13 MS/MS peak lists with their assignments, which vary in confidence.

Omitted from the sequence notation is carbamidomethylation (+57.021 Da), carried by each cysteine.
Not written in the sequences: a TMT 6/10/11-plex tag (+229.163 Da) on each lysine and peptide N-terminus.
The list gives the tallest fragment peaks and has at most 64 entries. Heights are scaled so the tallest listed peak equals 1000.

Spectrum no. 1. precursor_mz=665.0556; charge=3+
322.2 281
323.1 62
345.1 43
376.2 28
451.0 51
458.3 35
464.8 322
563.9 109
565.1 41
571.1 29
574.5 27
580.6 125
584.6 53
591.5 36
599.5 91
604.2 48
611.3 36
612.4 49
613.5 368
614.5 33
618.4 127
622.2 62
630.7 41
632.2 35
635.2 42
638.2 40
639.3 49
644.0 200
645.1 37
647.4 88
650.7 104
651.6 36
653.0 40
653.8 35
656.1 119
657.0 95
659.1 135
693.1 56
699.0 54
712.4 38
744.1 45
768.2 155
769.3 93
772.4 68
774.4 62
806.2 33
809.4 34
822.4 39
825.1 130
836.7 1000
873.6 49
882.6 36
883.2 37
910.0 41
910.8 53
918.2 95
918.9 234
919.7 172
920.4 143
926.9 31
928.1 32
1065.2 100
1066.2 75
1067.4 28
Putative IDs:
#1 DILKPTVPYGEFR | 99%
Marked peaks: 322.2 y2, 345.1 b1, 451.0 y3, 458.3 b2, 464.8 b4²⁺, 563.9 b6²⁺, 571.1 b3, 613.5 b7²⁺, 659.1 precursor-H2O³⁺, 768.2 y6, 769.3 y6 M+1, 825.1 y12²⁺, 836.7 b11²⁺, 910.0 b12²⁺, 1065.2 y9, 1066.2 y9 M+1

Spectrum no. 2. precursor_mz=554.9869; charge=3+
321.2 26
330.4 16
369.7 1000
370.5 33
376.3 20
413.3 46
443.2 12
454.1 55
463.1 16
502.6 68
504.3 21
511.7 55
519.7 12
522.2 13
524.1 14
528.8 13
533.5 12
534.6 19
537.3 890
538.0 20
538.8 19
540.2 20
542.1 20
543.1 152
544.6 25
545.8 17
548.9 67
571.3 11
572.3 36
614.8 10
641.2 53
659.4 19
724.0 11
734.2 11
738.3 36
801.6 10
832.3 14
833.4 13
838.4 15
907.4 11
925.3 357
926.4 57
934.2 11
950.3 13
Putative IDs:
#1 LFSSSSSPPPAK | 90%
Marked peaks: 321.2 y4²⁺, 369.7 y5²⁺, 413.3 y6²⁺, 454.1 b7-H2O²⁺, 502.6 b8-H2O²⁺, 511.7 b8²⁺, 548.9 precursor-H2O³⁺, 641.2 y4, 738.3 y5, 925.3 b7, 926.4 b7 M+1

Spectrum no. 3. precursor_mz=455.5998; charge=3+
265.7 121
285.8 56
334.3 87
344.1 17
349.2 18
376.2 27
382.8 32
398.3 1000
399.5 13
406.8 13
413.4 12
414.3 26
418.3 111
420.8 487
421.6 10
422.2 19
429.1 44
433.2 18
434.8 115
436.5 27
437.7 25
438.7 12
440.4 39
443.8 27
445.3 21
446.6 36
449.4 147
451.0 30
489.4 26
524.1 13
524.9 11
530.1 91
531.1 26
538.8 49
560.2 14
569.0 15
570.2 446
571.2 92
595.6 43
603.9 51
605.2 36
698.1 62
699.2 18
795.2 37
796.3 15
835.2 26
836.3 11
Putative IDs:
#1 NLLPPAPGNSR | 99%
Marked peaks: 265.7 y5²⁺, 334.3 b4²⁺, 382.8 b5²⁺, 398.3 y8²⁺, 418.3 b6²⁺, 429.1 a2, 449.4 precursor-H2O³⁺, 530.1 y5, 531.1 y5 M+1, 570.2 b3, 571.2 b3 M+1, 698.1 y7, 699.2 y7 M+1, 795.2 y8, 796.3 y8 M+1, 835.2 b6, 836.3 b6 M+1

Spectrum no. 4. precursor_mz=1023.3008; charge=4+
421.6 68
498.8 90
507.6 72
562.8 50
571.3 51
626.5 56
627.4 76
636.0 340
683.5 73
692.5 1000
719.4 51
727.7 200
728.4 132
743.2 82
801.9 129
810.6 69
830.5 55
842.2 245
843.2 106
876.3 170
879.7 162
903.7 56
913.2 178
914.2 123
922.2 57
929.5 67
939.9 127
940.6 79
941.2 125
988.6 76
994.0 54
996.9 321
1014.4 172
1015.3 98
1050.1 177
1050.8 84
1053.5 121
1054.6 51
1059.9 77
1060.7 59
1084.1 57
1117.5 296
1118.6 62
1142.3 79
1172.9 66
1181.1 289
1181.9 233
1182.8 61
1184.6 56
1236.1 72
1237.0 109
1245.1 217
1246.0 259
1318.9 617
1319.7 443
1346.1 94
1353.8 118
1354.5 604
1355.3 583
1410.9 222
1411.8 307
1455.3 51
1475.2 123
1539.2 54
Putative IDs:
#1 EQQQVATQQLAFQQQLLQMQQLQQQHLLSLQR | 99%
Marked peaks: 636.0 b9²⁺, 692.5 b10²⁺, 743.2 b4, 830.5 y20³⁺, 842.2 b5, 843.2 b5 M+1, 879.7 y21³⁺, 913.2 b6, 914.2 b6 M+1, 939.9 y15²⁺, 996.9 y16²⁺, 1014.4 b7, 1015.3 b7 M+1, 1050.1 b16²⁺, 1053.5 y17²⁺, 1059.9 y26³⁺, 1117.5 y18²⁺, 1142.3 b8, 1181.1 y19²⁺, 1245.1 y20²⁺, 1318.9 y21²⁺, 1354.5 y22²⁺, 1410.9 y23²⁺, 1411.8 b22-H2O²⁺, 1475.2 y24²⁺

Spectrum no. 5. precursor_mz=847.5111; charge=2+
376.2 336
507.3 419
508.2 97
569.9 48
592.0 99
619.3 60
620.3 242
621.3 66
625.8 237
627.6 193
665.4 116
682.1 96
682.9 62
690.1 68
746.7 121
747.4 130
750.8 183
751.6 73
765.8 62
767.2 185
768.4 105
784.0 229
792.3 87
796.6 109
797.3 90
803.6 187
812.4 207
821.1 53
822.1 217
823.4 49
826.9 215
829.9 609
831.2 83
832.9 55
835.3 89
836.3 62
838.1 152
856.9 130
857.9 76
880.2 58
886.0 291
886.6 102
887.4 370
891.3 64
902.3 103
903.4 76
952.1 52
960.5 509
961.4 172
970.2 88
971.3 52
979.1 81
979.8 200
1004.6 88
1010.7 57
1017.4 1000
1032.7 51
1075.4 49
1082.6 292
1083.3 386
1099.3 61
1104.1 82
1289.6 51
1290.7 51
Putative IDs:
#1 EFLALVTVTDK | 90%
Marked peaks: 376.2 y1, 619.3 b3, 792.3 y5, 803.6 b5, 1004.6 y7, 1290.7 a10

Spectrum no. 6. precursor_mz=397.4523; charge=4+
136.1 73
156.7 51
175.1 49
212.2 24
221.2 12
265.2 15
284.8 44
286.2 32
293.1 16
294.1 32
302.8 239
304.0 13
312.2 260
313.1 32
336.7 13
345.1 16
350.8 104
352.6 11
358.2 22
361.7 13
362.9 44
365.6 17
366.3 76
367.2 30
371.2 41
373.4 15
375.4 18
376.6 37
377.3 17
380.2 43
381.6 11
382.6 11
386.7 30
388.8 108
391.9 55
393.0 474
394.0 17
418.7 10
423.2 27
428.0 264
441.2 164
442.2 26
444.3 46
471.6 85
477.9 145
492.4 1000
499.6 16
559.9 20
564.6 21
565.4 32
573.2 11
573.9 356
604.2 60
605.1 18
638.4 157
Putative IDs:
#1 GQREPGEYEHR | 99%
Marked peaks: 136.1 imm(Y), 175.1 y1, 302.8 y4²⁺, 312.2 y2, 350.8 b4²⁺, 393.0 precursor-H2O⁴⁺, 423.2 y3-H2O, 428.0 b6²⁺, 441.2 y3, 442.2 y3 M+1, 444.3 y7²⁺, 471.6 b10³⁺, 492.4 b7²⁺, 573.9 b8²⁺, 604.2 y4, 605.1 y4 M+1, 638.4 b9²⁺

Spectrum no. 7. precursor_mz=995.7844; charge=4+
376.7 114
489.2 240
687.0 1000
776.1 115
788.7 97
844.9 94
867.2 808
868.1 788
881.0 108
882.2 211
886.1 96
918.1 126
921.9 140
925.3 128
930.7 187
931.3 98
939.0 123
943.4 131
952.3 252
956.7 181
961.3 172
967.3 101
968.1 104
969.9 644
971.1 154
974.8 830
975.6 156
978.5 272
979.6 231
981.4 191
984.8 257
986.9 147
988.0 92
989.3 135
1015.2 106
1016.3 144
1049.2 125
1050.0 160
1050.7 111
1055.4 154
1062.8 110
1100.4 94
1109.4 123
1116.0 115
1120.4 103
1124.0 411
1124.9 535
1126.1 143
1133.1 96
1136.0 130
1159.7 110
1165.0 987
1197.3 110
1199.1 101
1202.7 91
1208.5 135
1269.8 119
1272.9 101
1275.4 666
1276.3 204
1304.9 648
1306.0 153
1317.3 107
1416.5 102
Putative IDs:
#1 ELIAYSQYPRPADFPQWNSDKPSLNDIK | 90%
Marked peaks: 489.2 y2, 687.0 y8²⁺, 867.2 b13²⁺, 989.3 b21³⁺ or b15²⁺, 1050.7 y14²⁺ or b23³⁺, 1124.0 y15²⁺, 1165.0 b26³⁺, 1304.9 b20²⁺

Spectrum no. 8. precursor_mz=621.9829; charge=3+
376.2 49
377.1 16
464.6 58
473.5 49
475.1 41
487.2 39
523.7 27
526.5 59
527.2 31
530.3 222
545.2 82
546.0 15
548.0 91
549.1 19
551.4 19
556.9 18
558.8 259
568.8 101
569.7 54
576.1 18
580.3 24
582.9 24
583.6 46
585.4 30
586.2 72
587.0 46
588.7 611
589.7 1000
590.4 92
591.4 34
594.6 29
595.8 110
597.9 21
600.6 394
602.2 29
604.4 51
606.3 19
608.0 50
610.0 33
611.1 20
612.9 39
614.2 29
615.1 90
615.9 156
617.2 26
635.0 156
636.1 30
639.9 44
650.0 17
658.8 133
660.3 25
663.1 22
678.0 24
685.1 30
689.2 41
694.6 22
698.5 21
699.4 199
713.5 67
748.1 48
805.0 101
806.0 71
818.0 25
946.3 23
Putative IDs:
#1 TTLPCSGLGISDEER | 90%
Marked peaks: 530.3 b8²⁺, 545.2 b3, 546.0 b3 M+1, 548.0 y4, 549.1 y4 M+1, 558.8 b9²⁺, 615.1 b10²⁺, 615.9 precursor-H2O³⁺, 635.0 y5, 636.1 y5 M+1, 658.8 b11²⁺, 748.1 y6, 805.0 y7, 946.3 b7

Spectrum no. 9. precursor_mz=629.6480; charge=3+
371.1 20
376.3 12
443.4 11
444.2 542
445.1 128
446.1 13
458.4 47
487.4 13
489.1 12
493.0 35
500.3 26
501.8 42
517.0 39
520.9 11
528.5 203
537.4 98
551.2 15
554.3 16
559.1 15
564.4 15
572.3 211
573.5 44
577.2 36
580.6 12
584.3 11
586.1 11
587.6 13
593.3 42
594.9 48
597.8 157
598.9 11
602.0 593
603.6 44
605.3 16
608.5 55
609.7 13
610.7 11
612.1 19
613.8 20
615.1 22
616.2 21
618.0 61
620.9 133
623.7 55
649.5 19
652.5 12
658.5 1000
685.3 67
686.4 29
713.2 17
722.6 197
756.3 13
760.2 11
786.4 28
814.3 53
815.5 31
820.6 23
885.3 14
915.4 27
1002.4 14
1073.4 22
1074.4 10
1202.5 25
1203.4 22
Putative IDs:
#1 EAEVQESAELQPGDR | 99%
Marked peaks: 444.2 y4, 445.1 y4 M+1, 501.8 b7²⁺, 528.5 b8-H2O²⁺, 537.4 b8²⁺, 572.3 y5, 602.0 b9²⁺, 615.1 y11²⁺, 623.7 precursor-H2O³⁺, 658.5 b10²⁺ or b4, 685.3 y6, 686.4 y6 M+1, 722.6 b11²⁺, 786.4 b5, 814.3 y7, 815.5 y7 M+1, 915.4 b6, 1073.4 b8, 1074.4 b8 M+1, 1202.5 b9, 1203.4 b9 M+1

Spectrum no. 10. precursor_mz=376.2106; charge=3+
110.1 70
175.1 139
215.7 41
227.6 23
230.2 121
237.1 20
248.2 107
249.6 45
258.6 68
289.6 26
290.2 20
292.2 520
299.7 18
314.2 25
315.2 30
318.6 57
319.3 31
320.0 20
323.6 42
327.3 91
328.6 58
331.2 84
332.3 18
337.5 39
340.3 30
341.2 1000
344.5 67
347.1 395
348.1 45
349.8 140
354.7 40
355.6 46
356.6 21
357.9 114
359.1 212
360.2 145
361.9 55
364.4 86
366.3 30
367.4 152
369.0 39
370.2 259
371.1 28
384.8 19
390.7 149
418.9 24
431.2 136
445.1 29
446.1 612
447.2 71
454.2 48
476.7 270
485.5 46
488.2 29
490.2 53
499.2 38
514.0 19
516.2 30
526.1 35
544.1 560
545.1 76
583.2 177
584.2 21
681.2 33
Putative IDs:
#1 NSIHVGDR | 99%
Marked peaks: 175.1 y1, 292.2 y5²⁺, 341.2 b4²⁺, 347.1 y3, 370.2 precursor-H2O³⁺, 390.7 b5²⁺, 431.2 b2, 446.1 y4, 447.2 y4 M+1, 476.7 b7²⁺, 583.2 y5, 584.2 y5 M+1

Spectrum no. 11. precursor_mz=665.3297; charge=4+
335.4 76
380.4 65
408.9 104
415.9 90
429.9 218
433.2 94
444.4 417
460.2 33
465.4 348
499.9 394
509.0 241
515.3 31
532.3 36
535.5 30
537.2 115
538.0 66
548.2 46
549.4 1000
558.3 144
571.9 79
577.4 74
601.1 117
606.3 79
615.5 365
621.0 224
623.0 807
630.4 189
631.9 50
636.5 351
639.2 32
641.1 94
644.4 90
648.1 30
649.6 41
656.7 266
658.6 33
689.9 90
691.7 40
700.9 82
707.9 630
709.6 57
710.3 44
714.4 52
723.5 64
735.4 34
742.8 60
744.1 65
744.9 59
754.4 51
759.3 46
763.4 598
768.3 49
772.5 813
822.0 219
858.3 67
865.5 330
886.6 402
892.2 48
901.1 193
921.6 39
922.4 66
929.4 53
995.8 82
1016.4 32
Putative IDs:
#1 HTFSGVASVESSS[+79.9663]GEAFHVGK | 55%
#2 HTFSGVASVESS[+79.9663]SGEAFHVGK | 35%
#3 HTFSGVASVES[+79.9663]SSGEAFHVGK | 10%
The peaks do not settle the modification site.
Marked peaks under the best match: 408.9 y5²⁺, 429.9 b6²⁺, 433.2 y2, 444.4 y6²⁺, 465.4 b7²⁺, 509.0 b8²⁺ or y7²⁺, 532.3 y3, 537.2 y8²⁺, 558.3 b9²⁺, 601.1 y15³⁺, 615.5 b3 or y10-H3PO4²⁺, 621.0 y9²⁺, 623.0 b10²⁺, 641.1 precursor-H3PO4⁴⁺, 700.9 b12-H2O²⁺, 707.9 y11²⁺, 723.5 y12-H3PO4²⁺, 759.3 b5, 772.5 y12²⁺, 822.0 b14²⁺ or y13²⁺, 865.5 y14²⁺, 886.6 b15²⁺, 901.1 y15²⁺, 929.4 b7, 995.8 b17²⁺

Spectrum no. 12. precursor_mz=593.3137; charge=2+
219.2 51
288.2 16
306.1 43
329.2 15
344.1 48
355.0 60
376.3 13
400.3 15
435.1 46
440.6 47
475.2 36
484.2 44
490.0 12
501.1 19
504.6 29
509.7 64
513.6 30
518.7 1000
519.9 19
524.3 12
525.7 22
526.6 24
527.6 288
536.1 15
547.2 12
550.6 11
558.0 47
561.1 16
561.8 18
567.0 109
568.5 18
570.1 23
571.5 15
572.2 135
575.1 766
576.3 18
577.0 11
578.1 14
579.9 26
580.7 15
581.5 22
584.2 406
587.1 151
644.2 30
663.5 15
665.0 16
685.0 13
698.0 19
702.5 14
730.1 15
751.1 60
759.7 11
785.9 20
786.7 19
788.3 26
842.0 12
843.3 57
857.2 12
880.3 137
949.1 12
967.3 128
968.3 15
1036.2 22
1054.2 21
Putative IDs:
#1 VATSYESSL | 99%
Marked peaks: 219.2 y2, 306.1 y3, 435.1 y4, 570.1 b4-H2O, 584.2 precursor-H2O²⁺, 751.1 b5, 880.3 b6, 967.3 b7, 968.3 b7 M+1

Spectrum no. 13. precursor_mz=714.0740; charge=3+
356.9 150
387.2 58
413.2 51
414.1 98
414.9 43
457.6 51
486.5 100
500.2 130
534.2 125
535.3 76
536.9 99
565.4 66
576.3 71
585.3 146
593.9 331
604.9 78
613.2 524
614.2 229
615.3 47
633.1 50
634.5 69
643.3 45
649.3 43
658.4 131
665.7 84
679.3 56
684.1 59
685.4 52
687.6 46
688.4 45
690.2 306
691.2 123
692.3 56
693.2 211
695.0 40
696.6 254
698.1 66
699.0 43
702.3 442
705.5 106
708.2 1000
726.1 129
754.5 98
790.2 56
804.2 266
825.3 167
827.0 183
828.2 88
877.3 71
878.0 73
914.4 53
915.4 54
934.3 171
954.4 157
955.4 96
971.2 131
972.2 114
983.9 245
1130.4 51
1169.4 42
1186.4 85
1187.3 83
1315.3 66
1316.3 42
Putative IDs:
#1 AAQLVLEGGTGSHGVFLVR | 99%
Marked peaks: 387.2 y3, 414.1 y7²⁺, 457.6 y8²⁺, 486.5 y9²⁺, 500.2 b3, 534.2 y4, 536.9 y10²⁺, 576.3 b10-H2O²⁺, 593.9 y12²⁺, 613.2 b4, 614.2 b4 M+1, 633.1 y5, 658.4 y13²⁺, 690.2 y6, 691.2 y6 M+1, 708.2 precursor-H2O³⁺, 726.1 b13²⁺, 754.5 b14²⁺, 804.2 b15²⁺, 825.3 b6, 877.3 b16²⁺, 914.4 y8, 934.3 b17²⁺, 954.4 b7, 955.4 b7 M+1, 983.9 b18²⁺, 1186.4 y12

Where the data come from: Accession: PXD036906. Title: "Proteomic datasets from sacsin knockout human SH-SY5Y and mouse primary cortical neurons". Sample species: Mus musculus. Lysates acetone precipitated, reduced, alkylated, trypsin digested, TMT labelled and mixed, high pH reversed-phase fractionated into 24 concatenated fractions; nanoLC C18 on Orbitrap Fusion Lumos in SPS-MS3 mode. The protein sample was treated with trypsin for digestion. Fragmentation used: CID. Expect fragment mass errors of up to 0.5 m/z.